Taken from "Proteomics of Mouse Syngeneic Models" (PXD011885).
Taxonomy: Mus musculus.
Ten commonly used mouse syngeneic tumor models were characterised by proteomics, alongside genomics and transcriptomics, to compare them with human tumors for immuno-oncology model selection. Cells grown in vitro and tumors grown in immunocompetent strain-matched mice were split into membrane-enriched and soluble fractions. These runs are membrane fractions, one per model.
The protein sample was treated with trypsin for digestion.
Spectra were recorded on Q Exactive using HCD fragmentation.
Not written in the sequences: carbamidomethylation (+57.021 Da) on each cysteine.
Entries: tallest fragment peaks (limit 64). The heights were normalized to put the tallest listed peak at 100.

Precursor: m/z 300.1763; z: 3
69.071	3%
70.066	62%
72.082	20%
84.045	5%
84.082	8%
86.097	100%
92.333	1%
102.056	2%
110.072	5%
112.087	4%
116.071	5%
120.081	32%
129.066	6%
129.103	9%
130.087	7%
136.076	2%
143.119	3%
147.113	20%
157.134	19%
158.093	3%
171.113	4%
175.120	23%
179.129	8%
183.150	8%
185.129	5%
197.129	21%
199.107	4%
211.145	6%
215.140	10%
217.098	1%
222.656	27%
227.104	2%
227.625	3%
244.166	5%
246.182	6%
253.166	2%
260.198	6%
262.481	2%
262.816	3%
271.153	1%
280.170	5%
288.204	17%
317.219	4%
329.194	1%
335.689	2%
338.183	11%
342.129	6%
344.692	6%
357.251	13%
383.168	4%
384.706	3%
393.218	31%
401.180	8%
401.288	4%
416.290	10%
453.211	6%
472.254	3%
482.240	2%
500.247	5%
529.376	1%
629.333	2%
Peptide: LPEDIRR
Reliability: almost certain, 98%
Runners-up: n/a
Mods: none
Explained intensity: 50%
Bond coverage: 5 of 6
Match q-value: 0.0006
Protein: Cytoskeleton-associated protein 4 (Ckap4, Q8BMK4)
Residues: 346-352
Protein's organism: Mus musculus
Peak labels:
70.066	immonium P
84.045	immonium E-H2O
86.097	immonium L/I
102.056	immonium E
112.087	immonium R-NH3
158.093	y1-NH3
175.120	y1
183.150	a2
199.107	PE-CO internal
211.145	b2
222.656	y3++
227.104	PE internal
262.481	y6+++
280.170	y4++
335.689	y5-H2O++
342.129	PED internal
344.692	y5++
384.706	y6-NH3++
393.218	y6++